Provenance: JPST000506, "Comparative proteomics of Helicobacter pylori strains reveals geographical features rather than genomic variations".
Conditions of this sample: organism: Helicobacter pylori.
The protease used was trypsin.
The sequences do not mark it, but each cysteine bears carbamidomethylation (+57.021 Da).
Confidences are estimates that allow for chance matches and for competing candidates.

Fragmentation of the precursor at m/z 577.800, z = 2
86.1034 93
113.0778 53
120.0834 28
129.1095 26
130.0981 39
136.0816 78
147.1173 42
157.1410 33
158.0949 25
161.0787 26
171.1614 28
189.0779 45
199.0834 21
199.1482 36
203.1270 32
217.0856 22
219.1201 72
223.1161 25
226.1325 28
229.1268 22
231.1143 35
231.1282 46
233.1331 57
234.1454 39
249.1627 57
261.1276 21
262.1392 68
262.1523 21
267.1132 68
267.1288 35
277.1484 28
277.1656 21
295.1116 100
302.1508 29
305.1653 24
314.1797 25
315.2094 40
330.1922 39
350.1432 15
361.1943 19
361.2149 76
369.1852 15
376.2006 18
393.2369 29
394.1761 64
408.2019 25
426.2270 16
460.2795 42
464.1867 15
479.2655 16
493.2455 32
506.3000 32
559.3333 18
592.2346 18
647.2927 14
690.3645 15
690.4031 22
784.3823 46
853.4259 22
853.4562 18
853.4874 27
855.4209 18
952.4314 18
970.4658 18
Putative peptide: GMIYMVVVDK - 99%
Elemental formula: C52H87N11O14S2
Explained intensity: 18%
Cleavages seen: 8 of 9
Precursor neutral mass: 1153.585 Da
Residues whose order the peaks leave open: G1-M2
Fragment assignments: y1 = 147.1173 | y2 = 262.1392 | y3 = 361.2149 | y4 = 460.2795 | y5 = 559.3333 | y6 = 690.4031 | y7 = 853.4562 | b2 = 189.0779 | b3 = 302.1508 | a2 = 161.0787